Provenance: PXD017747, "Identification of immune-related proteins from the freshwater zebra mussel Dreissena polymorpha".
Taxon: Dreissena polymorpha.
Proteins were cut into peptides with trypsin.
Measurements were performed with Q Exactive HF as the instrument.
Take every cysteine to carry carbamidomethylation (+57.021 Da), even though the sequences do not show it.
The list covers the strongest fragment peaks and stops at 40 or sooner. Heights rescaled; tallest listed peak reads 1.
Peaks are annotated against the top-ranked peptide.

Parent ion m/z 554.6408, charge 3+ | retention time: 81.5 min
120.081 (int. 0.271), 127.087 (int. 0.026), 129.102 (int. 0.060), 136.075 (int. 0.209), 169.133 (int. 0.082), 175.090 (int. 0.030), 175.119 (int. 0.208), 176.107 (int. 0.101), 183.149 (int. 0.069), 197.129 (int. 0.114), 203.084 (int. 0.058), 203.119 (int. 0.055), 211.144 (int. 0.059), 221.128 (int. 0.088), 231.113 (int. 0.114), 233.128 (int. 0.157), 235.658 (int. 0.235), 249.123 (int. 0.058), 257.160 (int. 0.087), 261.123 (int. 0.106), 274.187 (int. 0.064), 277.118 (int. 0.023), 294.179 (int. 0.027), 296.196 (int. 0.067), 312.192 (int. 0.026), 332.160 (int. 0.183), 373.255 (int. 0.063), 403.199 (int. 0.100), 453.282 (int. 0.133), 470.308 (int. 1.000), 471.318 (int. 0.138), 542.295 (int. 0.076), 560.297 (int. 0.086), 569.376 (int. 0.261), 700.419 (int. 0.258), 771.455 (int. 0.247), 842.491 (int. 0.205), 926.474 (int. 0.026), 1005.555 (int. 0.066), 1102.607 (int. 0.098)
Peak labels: y1 +R = 175.12, y2 +V = 274.19, y3 +V = 373.26, y4 +P = 470.31, y4++ = 235.66, y5 +V = 569.38, y6 +M = 700.42, y7 +A = 771.46, y8 +A = 842.49, y9 +Y = 1005.56, y10 +P = 1102.61, b2 +FT = 249.12, y2-NH3 = 257.16, y4-NH3 = 453.28, b2-H2O = 231.11, b3-H2O = 332.16, b5-H2O = 542.30, a2 = 221.13, int(VP-CO) = 169.13, int(AM-CO) = 175.09, int(PL-CO) = 183.15, int(VP) = 197.13, int(AM) = 203.08, int(PL) = 211.14, int(PY-CO) = 233.13, int(PY) = 261.12, int(TPL-H2O) = 294.18, int(VPV) = 296.20, int(TPL) = 312.19, int(PYAA) = 403.20, immonium F = 120.08, immonium Y = 136.08
Putative IDs:
* FTTPLPYAAMVPVVR | high, 99%
Calculated mass: 1660.9011 Da | Error: -0.3 ppm | From protein: Reelin (DPMN_004902, A0A9D4RW06) | Position in protein: 751-765 | Species: Dreissena polymorpha